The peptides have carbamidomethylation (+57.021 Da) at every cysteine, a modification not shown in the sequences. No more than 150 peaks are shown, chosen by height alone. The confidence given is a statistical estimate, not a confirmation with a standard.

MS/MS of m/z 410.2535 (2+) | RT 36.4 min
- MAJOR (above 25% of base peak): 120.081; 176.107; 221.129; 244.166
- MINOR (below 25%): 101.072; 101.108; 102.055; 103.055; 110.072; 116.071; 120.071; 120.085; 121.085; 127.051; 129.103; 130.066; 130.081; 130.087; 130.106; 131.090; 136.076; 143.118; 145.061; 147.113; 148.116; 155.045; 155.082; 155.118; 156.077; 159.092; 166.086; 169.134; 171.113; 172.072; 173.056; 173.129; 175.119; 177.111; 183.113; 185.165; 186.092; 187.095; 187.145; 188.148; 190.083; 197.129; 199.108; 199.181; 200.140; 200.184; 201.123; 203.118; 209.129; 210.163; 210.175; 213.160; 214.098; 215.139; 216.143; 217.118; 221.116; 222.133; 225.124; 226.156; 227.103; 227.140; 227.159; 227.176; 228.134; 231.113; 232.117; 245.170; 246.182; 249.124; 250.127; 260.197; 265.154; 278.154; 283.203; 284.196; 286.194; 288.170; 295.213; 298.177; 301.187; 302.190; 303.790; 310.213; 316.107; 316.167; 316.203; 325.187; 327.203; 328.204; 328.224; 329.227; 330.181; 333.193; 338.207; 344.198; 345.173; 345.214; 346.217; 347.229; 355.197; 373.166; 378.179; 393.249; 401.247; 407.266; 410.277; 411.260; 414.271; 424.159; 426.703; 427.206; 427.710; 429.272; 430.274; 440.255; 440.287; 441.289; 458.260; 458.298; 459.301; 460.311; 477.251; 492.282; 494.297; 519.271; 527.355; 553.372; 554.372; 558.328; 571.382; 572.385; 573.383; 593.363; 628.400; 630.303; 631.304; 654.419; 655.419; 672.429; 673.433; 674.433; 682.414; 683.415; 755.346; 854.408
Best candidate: FTIITPK (very high)
PTMs: none
Elemental formula: C40H66N8O10
Mass error: +2.8 ppm
Intensity explained: 77%
Bond coverage: 6 of 6
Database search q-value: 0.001
Neutral mass: 818.492 Da
Cleavage: one end was not made by the enzyme
Order not shown by the fragments: none
Peak identities: K immonium 101.11, F immonium 120.08, F immonium+i 121.09, y1-H2O 129.10, y1-NH3 130.09, y1-NH3+i 131.09, y1 147.11, y1+i 148.12, int. TP-CO 171.11, int. TI-CO 187.15, int. TI-CO+i 188.15, int. TI-H2O 197.13, int. TP 199.11, int. II-CO 199.18, int. II-CO+i 200.18, int. TI 215.14, int. TI+i 216.14, a2 221.13, a2+i 222.13, y2-H2O 226.16, y2-NH3 227.14, y2-H2O+i 227.16, int. II 227.18, b2-H2O 231.11, b2-H2O+i 232.12, y2 244.17, y2+i 245.17, b2 249.12, b2+i 250.13, y5^2 286.19, int. TII-H2O 310.21, y3-H2O 327.20, y3-H2O+i 328.20, int. TII 328.22, int. TII+i 329.23, b3-H2O 344.20, y3 345.21, y3+i 346.22, p-H2O^2 401.25, int. TIIT 429.27, int. TIIT+i 430.27, y4-H2O 440.29, y4-H2O+i 441.29, y4 458.30, y4+i 459.30, y5-H2O 553.37, y5-H2O+i 554.37, b5-H2O 558.33, y5 571.38, y5+i 572.39, y5+2i 573.38, y6-H2O 654.42, y6-H2O+i 655.42, y6 672.43, y6+i 673.43, y6+2i 674.43

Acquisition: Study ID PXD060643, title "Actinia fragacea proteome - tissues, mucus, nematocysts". Sample species: Actinia fragacea. The protease here was trypsin. Spectra were acquired by HCD fragmentation; the instrument was Q Exactive HF.